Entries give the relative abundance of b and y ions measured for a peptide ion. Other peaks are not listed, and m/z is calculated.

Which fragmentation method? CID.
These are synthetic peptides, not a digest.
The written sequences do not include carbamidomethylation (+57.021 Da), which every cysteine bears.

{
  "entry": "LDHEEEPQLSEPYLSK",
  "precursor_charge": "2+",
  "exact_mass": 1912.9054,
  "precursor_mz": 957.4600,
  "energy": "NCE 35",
  "mzs": [347.229, 366.177, 495.220, 510.292, 589.770, 607.345, 624.262, 654.291, 702.818, 736.388, 753.305, 774.875, 784.349, 823.420, 840.891, 843.404, 850.358, 884.407, 900.918, 936.504, 978.416, 1064.562, 1091.500, 1161.615, 1178.532, 1290.658, 1307.575, 1419.700, 1548.743, 1567.691, 1680.775, 1767.807],
  "intensities": [20, 40, 80, 20, 30, 350, 160, 10, 20, 110, 700, 20, 20, 260, 20, 390, 30, 40, 40, 70, 70, 20, 180, 1000, 80, 230, 320, 190, 90, 40, 60, 20],
  "assignment": ["y3", "b3", "b4", "y4", "b10 2+", "y5", "b5", "b11 2+", "b12 2+", "y6", "b6", "y13 2+", "b13 2+", "y7", "b14 2+", "y14 2+", "b7", "b15 2+", "y15 2+", "y8", "b8", "y9", "b9", "y10", "b10", "y11", "b11", "y12", "y13", "b13", "b14", "b15"]
}

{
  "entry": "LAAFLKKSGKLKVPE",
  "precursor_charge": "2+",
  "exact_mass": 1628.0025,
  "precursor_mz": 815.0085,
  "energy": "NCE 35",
  "mzs": [245.113, 344.182, 403.234, 472.277, 516.318, 585.361, 643.421, 644.413, 687.429, 692.956, 722.948, 741.482, 770.477, 772.508, 857.509, 859.540, 985.604, 1044.656, 1113.699, 1157.740, 1226.783, 1285.835, 1384.904],
  "intensities": [40, 20, 20, 20, 20, 10, 110, 40, 20, 1000, 20, 170, 40, 40, 20, 20, 40, 20, 20, 30, 10, 60, 160],
  "assignment": ["y2", "y3", "b4", "y4", "b5", "y5", "b12 2+", "b6", "y12 2+", "b13 2+", "y13 2+", "b14 2+", "y7", "b7", "y8", "b8", "y9", "b10", "y10", "b11", "y11", "b12", "b13"]
}

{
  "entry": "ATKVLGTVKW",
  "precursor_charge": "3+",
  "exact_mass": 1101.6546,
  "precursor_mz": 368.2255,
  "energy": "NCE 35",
  "mzs": [173.092, 205.097, 216.634, 257.173, 267.158, 285.684, 295.668, 333.192, 336.208, 352.211, 385.742, 400.255, 401.745, 432.261, 449.790, 465.792, 513.340, 516.316, 533.308, 570.361, 590.330, 671.409],
  "intensities": [162, 68, 41, 162, 176, 41, 149, 108, 95, 27, 27, 54, 14, 270, 68, 1000, 149, 365, 95, 95, 216, 41],
  "assignment": ["b2", "y1", "y3 2+", "b5 2+", "y4 2+", "b6 2+", "y5 2+", "y2", "b7 2+", "y6 2+", "b8 2+", "b4", "y7 2+", "y3", "b9 2+", "y8 2+", "b5", "y9 2+", "y4", "b6", "y5", "b7"]
}

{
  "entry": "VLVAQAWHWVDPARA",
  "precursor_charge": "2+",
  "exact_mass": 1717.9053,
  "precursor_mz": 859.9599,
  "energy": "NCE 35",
  "mzs": [312.228, 383.265, 414.246, 476.243, 511.324, 529.273, 546.293, 569.283, 582.361, 595.827, 604.802, 628.341, 653.341, 668.831, 704.349, 737.385, 753.884, 768.440, 810.426, 814.421, 815.436, 905.499, 951.480, 1091.578, 1137.559, 1190.647, 1208.596, 1305.674, 1336.655, 1402.727, 1407.692],
  "intensities": [10, 60, 950, 20, 20, 160, 40, 10, 50, 10, 30, 120, 70, 100, 50, 20, 220, 120, 100, 340, 900, 200, 300, 150, 240, 170, 170, 1000, 70, 20, 40],
  "assignment": ["b3", "b4", "y4", "y8 2+", "b5", "y5", "b9 2+", "y9 2+", "b6", "b10 2+", "y10 2+", "y6", "b11 2+", "y11 2+", "y12 2+", "b13 2+", "y13 2+", "b7", "y14 2+", "y7", "b14 2+", "b8", "y8", "b9", "y9", "b10", "y10", "b11", "y11", "b12", "y12"]
}

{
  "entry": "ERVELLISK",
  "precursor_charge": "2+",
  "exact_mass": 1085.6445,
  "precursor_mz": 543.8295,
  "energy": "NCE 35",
  "mzs": [234.145, 286.151, 347.229, 370.719, 385.219, 427.261, 460.313, 470.777, 479.308, 514.262, 573.397, 627.346, 702.440, 740.430, 801.508, 853.514, 940.546, 957.609],
  "intensities": [440, 40, 160, 30, 20, 20, 70, 80, 900, 150, 120, 180, 40, 700, 90, 1000, 340, 20],
  "assignment": ["y2", "b2", "y3", "b6 2+", "b3", "b7 2+", "y4", "b8 2+", "y8 2+", "b4", "y5", "b5", "y6", "b6", "y7", "b7", "b8", "y8"]
}

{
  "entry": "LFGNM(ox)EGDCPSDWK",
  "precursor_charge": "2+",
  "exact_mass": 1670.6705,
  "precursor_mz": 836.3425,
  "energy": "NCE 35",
  "mzs": [261.160, 318.181, 333.192, 432.224, 448.219, 482.695, 535.251, 547.216, 579.260, 620.734, 632.304, 677.756, 706.266, 708.302, 765.324, 779.800, 792.334, 880.351, 907.361, 964.383, 1040.381, 1093.426, 1137.434, 1224.466, 1240.461, 1339.493, 1354.504, 1411.525, 1525.572],
  "intensities": [56, 22, 556, 67, 144, 11, 78, 22, 89, 156, 967, 133, 833, 178, 100, 711, 1000, 478, 167, 645, 211, 411, 22, 56, 133, 656, 22, 311, 144],
  "assignment": ["b2", "b3", "y2", "b4", "y3", "y8 2+", "y4", "y9 2+", "b5", "y10 2+", "y5", "y11 2+", "y12 2+", "b6", "b7", "y13 2+", "y6", "b8", "y7", "y8", "b9", "y9", "b10", "b11", "y10", "b12", "y11", "y12", "b13"]
}